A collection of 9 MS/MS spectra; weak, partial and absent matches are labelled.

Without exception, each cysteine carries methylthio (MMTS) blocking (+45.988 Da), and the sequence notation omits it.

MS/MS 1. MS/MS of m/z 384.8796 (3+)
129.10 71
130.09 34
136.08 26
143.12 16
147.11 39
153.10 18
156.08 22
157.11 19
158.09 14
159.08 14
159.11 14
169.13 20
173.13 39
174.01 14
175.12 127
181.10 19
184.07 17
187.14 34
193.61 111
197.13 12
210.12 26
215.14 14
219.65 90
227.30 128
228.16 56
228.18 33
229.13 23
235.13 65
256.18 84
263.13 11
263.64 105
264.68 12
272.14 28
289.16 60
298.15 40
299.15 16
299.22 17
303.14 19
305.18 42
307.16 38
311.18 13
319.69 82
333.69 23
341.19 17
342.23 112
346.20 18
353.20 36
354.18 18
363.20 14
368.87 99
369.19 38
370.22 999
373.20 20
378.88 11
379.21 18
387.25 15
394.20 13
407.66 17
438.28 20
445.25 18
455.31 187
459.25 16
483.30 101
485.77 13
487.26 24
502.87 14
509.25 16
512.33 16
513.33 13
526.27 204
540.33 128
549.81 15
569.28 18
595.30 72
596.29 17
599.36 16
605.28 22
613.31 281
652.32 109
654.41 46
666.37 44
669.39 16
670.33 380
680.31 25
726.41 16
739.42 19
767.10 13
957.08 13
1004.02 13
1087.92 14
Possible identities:
- RVNIGSGT(-h2o)PNR (prob. 0.40)
- RVNIGS(-h2o)GTPNR (prob. 0.30)
What each peak is under the best match: internal T(-h2o)P-CO 153.10; y1-H2O 157.11; y1-NH3 158.09; y1 175.12; internal T(-h2o)P 181.10; y3++ 193.61; a2 228.18; y4++ 235.13; b2 256.18; y5++ 263.64; y2-NH3 272.14; y2 289.16; y6-H2O++ 298.15; b6-H2O++ 305.18; y6++ 307.16; b7-H2O++ 333.69; a3 342.23; b3-NH3 353.20; y3-NH3 369.19; b3 370.22; precursor-H2O+++ 378.88; precursor-NH3+++ 379.21; a4 455.31; b4 483.30; y5-NH3 509.25; a5 512.33; y5 526.27; b5 540.33; y6-H2O 595.30; y6 613.31; y7-H2O 652.32; b7-H2O 666.37; y7 670.33

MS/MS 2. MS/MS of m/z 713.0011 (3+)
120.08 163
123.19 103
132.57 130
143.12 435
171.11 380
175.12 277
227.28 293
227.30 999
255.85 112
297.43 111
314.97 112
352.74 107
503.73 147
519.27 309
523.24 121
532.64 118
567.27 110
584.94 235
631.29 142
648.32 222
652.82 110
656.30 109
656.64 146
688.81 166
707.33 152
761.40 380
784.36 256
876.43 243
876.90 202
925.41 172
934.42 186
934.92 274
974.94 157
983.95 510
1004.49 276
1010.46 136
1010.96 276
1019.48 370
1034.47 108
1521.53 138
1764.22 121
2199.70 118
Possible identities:
- VAVDGQPESIVQDIENMVR with a calcium ion in place of two protons (+37.947 Da); the site is not settled (prob. 0.90)
What each peak is: a2 143.12; b2 171.11; y1 175.12; y4 519.27; y5-NH3 631.29; y5 648.32; precursor-NH3+++ 707.33; y6 761.40; y13++ 784.36; y7 876.43; y15++ 876.90; y16-H2O++ 925.41; y16++ 934.42; y16++ iso1 934.92; y17-H2O++ 974.94; y17++ 983.95; y8 1004.49; y18-H2O++ 1010.46; y18-NH3++ 1010.96; y18++ 1019.48

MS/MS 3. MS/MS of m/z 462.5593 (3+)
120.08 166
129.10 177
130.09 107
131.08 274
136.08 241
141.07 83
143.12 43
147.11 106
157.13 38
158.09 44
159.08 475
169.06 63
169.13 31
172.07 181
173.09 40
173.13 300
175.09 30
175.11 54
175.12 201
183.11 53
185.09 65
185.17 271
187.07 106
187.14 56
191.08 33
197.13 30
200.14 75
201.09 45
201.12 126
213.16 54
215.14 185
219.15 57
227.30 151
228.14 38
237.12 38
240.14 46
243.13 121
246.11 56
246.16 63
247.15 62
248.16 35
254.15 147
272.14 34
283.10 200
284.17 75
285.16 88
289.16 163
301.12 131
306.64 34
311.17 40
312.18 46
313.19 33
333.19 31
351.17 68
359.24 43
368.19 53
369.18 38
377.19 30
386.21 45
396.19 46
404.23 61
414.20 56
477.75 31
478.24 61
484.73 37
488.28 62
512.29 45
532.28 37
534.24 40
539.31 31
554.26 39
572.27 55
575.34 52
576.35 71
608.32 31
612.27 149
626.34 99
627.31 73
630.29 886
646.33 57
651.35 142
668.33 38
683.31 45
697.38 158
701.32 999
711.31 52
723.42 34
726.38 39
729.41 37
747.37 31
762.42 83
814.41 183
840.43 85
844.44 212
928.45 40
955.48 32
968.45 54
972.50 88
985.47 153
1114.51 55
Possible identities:
- ASLEGNLAET(-h2o)ENR (prob. 0.45)
- ASLEGNLAE(-h2o)TENR (prob. 0.25)
- ASLEGNLAETE(-h2o)NR (prob. 0.25)
What each peak is under the best match: a2 131.08; b2-H2O 141.07; y1-NH3 158.09; b2 159.08; internal EG-H2O 169.06; internal GN 172.07; internal AE-CO 173.09; internal SL-CO 173.13; y1 175.12; internal SL-H2O 183.11; internal EG 187.07; internal NL-CO 200.14; internal AE 201.09; internal SL 201.12; internal LE-CO 215.14; internal NL 228.14; internal LE 243.13; b3-H2O 254.15; y2-NH3 272.14; internal EGN-H2O 283.10; internal GNL 285.16; y2 289.16; internal EGN 301.12; y5-H2O++ 306.64; y6++ 351.17; internal LEGN 414.20; y9-NH3++ 484.73; b6-H2O 554.26; b6 572.27; y5-H2O 612.27; y5 630.29; b7-NH3 668.33; y6-H2O 683.31; y6 701.32; y7 814.41; y8 928.45; y9-NH3 968.45; y9 985.47; y10 1114.51

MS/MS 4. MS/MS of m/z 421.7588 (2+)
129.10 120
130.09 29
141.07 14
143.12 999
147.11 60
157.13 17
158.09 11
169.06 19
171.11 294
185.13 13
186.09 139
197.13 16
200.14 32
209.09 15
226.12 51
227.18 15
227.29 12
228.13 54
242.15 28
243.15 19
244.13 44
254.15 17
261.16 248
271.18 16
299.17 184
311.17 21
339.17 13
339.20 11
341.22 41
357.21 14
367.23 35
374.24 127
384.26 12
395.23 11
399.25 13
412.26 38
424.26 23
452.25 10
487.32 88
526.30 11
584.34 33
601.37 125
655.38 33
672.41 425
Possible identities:
- GLANLLNK (prob. 0.99)
Intensity explained: 92%
Backbone bonds with an ion: 6 of 7
Specificity: one end was not made by the enzyme
What each peak is: y1-H2O 129.10; y1-NH3 130.09; a2 143.12; y1 147.11; internal LA-CO 157.13; internal AN-CO 158.09; b2 171.11; internal LA 185.13; internal AN 186.09; internal NL-CO 200.14; internal LL 227.18; internal NL 228.13; b3 242.15; y2-H2O 243.15; y2-NH3 244.13; y2 261.16; internal LAN 299.17; b4-NH3 339.17; internal NLL 341.22; y3-NH3 357.21; y3 374.24; internal LANL 412.26; b5-NH3 452.25; y4 487.32; y5-NH3 584.34; y5 601.37; y6-NH3 655.38; y6 672.41

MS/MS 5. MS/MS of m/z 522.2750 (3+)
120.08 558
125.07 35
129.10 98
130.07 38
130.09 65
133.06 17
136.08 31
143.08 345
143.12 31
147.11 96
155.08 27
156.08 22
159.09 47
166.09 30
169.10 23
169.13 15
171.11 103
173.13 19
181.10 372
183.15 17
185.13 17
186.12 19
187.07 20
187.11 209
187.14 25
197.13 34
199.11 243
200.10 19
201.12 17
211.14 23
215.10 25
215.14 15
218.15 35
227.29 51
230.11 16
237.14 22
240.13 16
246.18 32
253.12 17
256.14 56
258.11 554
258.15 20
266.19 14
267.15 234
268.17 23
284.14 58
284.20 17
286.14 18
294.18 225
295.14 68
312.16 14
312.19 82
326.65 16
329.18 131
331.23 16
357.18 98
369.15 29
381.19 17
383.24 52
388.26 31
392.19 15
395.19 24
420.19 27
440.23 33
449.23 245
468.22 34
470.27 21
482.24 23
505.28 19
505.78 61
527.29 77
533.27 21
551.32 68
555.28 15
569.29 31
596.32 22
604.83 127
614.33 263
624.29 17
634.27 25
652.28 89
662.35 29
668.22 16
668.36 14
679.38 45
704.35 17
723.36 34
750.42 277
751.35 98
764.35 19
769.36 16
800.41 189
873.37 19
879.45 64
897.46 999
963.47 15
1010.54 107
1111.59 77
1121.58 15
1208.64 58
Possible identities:
- AADVPTLPWSGSHVK (prob. 0.99)
Intensity explained: 71%
Backbone bonds with an ion: 13 of 14
Specificity: one end was not made by the enzyme
What each peak is: b2-H2O 125.07; y1-H2O 129.10; y1-NH3 130.09; b2 143.08; y1 147.11; immonium W 159.09; internal VP-CO 169.13; internal PT-CO 171.11; internal PT-H2O 181.10; internal LP-CO 183.15; internal AD 187.07; internal DV-CO 187.11; internal TL-CO 187.14; internal VP 197.13; internal PT 199.11; internal LP 211.14; internal DV 215.10; internal TL 215.14; a3 230.11; internal HV 237.14; y2 246.18; internal PW-CO 256.14; b3 258.11; internal PW 284.14; internal ADV 286.14; internal PTL-H2O 294.18; internal DVP 312.16; internal PTL 312.19; a4 329.18; b4 357.18; internal SGSH 369.15; internal GSHV 381.19; y3 383.24; y7-NH3++ 392.19; y8-H2O++ 440.23; y8++ 449.23; y4 470.27; y9++ 505.78; y5 527.29; b6 555.28; y6-H2O 596.32; y11++ 604.83; y6 614.33; internal PWSGSH 652.28; b7 668.36; y7 800.41; y8-H2O 879.45; y8 897.46; y9 1010.54; y10 1111.59; y11 1208.64

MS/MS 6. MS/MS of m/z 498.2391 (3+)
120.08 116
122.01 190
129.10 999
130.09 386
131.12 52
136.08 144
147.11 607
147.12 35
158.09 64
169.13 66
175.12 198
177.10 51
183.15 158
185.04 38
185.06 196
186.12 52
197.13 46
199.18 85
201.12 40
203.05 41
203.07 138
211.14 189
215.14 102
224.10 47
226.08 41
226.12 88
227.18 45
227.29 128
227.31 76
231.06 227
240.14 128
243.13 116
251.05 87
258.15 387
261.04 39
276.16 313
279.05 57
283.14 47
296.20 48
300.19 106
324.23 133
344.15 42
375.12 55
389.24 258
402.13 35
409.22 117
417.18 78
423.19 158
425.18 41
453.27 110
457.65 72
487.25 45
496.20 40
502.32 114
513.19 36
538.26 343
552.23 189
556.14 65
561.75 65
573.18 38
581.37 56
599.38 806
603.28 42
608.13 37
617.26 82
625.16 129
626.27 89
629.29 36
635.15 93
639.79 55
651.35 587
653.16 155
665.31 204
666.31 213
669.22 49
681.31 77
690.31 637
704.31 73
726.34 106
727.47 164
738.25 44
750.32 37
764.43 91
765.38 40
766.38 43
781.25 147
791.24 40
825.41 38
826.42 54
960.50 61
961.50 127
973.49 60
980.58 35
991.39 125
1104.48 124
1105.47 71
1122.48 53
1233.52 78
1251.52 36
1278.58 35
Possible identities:
- LKECCD(-h2o)KPLLEK (prob. 0.90)
Intensity explained: 47%
Backbone bonds with an ion: 11 of 11
What each peak is: y1-H2O 129.10; y1-NH3 130.09; y1 147.11; y2-H2O 258.15; y2 276.16; y5++ 300.19; internal PLL 324.23; internal CD(-h2o)K 375.12; y3 389.24; internal PLLE 453.27; y8++ 487.25; b8++ 496.20; y4 502.32; internal KECC 556.14; y9++ 561.75; y5-H2O 581.37; y5 599.38; y10-H2O++ 617.26; y10++ 626.27; b5 669.22; y11-H2O++ 681.31; y11++ 690.31; y6 727.47; y8 973.49; b8 991.39; b9 1104.48; y9-NH3 1105.47; y9 1122.48; y10-H2O 1233.52; y10 1251.52

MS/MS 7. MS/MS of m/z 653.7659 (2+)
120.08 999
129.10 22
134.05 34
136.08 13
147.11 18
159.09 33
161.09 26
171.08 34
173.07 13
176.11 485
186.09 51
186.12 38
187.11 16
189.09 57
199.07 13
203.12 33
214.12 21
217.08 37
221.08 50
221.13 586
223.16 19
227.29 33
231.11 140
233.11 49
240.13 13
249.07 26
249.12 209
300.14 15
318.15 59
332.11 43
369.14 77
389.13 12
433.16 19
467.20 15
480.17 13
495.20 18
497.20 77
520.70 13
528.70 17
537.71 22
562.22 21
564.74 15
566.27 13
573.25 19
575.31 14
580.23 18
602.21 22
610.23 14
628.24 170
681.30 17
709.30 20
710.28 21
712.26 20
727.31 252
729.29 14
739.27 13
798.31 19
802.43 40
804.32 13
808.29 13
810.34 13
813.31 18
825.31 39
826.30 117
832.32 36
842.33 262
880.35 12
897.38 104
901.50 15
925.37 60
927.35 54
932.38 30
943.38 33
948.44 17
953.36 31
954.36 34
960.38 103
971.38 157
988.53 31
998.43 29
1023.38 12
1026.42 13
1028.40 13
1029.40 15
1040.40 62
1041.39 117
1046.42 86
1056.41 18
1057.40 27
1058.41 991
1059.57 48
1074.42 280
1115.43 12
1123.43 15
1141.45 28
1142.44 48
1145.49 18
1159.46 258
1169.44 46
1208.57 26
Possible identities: not identified

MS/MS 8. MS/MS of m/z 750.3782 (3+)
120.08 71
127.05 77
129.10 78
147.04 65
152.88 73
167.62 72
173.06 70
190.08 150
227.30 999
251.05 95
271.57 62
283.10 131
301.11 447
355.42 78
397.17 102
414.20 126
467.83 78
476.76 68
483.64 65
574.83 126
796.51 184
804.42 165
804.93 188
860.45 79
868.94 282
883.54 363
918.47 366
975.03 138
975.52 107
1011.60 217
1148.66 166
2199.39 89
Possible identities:
- N(deam)GQLVESWDAHQSPIQAVIR (prob. 0.85)
Intensity explained: 57%
Backbone bonds with an ion: 9 of 19
What each peak is: b2 173.06; b3-H2O 283.10; b3 301.11; b4-NH3 397.17; b4 414.20; y10++ 574.83; y7 796.51; y14++ 804.42; y14++ iso1 804.93; y15++ 868.94; y8 883.54; y16++ 918.47; y17++ 975.03; y9 1011.60; y10 1148.66

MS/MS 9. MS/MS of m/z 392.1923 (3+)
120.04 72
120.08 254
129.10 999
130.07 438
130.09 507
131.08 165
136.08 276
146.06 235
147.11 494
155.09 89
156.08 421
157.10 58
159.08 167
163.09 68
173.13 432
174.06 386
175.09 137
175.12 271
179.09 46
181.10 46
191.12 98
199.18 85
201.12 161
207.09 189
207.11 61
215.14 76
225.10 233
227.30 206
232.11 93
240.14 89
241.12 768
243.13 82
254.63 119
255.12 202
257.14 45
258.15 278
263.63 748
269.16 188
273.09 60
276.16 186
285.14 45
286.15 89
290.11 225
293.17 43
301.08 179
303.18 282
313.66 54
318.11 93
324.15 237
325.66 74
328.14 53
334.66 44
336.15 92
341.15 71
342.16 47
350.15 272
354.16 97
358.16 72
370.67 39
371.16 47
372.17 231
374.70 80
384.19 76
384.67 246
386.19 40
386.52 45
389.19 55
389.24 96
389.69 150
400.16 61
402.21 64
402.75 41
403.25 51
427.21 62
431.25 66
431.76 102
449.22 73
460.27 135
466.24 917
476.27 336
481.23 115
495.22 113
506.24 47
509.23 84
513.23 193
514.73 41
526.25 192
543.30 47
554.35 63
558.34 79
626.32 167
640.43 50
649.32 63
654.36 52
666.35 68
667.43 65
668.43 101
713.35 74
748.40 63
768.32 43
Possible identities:
- HSFHW(kyn)SLEK (prob. 0.90)
Intensity explained: 32%
Backbone bonds with an ion: 7 of 8
What each peak is: immonium F 120.08; y1-H2O 129.10; y1-NH3 130.09; y1 147.11; b2-H2O 207.09; b2 225.10; b4++ 255.12; y2-H2O 258.15; y2 276.16; b5-H2O++ 341.15; b5++ 350.15; b3-H2O 354.16; b3 372.17; b6-H2O++ 384.67; precursor-H2O+++ 386.19; precursor-H2O+++ iso1 386.52; y3 389.24; y6++ 402.21; y4 476.27; a4 481.23; b4 509.23; b8++ 514.73; y5-NH3 649.32; y5 666.35; b6-H2O 768.32

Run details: The sample was sourced from Arabidopsis thaliana. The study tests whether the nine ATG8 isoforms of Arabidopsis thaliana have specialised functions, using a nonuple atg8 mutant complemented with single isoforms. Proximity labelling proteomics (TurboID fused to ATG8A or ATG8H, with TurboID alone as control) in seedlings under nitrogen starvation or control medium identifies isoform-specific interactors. Experimental condition: strain: Col-0; material: seedlings, 7-day-old; extract: streptavidin pull-down of biotinylated proteins, on-bead trypsin digest. Enzyme: trypsin. Mass spectrometer: Orbitrap Exploris 480. Fragmentation method: HCD.